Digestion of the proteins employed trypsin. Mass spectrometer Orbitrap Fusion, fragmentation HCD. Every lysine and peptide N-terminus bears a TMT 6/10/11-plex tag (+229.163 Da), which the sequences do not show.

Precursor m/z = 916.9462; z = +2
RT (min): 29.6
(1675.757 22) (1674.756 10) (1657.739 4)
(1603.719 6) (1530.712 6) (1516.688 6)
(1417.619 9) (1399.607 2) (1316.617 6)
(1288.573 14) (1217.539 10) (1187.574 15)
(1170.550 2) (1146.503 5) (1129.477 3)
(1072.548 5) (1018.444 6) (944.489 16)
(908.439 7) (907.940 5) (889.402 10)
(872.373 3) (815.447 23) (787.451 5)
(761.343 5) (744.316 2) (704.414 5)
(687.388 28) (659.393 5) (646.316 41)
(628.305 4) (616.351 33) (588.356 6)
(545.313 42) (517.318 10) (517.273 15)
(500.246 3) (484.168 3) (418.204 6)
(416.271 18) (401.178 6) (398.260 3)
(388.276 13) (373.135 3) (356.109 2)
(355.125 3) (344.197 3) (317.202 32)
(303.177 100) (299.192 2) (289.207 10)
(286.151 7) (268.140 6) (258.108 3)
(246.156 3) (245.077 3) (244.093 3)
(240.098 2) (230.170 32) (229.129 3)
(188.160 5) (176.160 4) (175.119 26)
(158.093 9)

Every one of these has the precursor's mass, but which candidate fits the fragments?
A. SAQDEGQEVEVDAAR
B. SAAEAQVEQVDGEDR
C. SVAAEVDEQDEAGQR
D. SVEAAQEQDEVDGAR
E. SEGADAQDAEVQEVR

The answer is D. Count of matched b and y ions: 4 for A, 3 for B, 9 for C, 25 for D and 3 for E.

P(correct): 0.99
Peak annotations: 175.119 (y1) | 246.156 (y2) | 303.177 (y3) | 418.204 (y4) | 517.273 (y5) | 646.316 (y6) | 761.343 (y7) | 889.402 (y8) | 1018.444 (y9) | 1146.503 (y10) | 1217.539 (y11) | 1288.573 (y12) | 1417.619 (y13) | 1516.688 (y14) | 317.202 (b1) | 416.271 (b2) | 545.313 (b3) | 616.351 (b4) | 687.388 (b5) | 815.447 (b6) | 944.489 (b7) | 1072.548 (b8) | 1187.574 (b9) | 1316.617 (b10) | 1530.712 (b12) | 158.093 (y1-NH3) | 229.129 (y2-NH3) | 286.151 (y3-NH3) | 401.178 (y4-NH3) | 500.246 (y5-NH3) | 628.305 (y6-H2O) | 744.316 (y7-NH3) | 872.373 (y8-NH3) | 1129.477 (y10-NH3) | 1399.607 (y13-H2O) | 398.260 (b2-H2O) | 1170.550 (b9-NH3) | 289.207 (a1) | 388.276 (a2) | 517.318 (a3) | 588.356 (a4) | 659.393 (a5) | 787.451 (a6) | 907.940 (precursor-H2O^2+) | 908.439 (precursor-NH3^2+) | 240.098 (internal QE-H2O) | 244.093 (internal QD) | 245.077 (internal DE) | 258.108 (internal QE) | 355.125 (internal EQD-H2O) | 373.135 (internal EQD) | 230.170 (tag ion)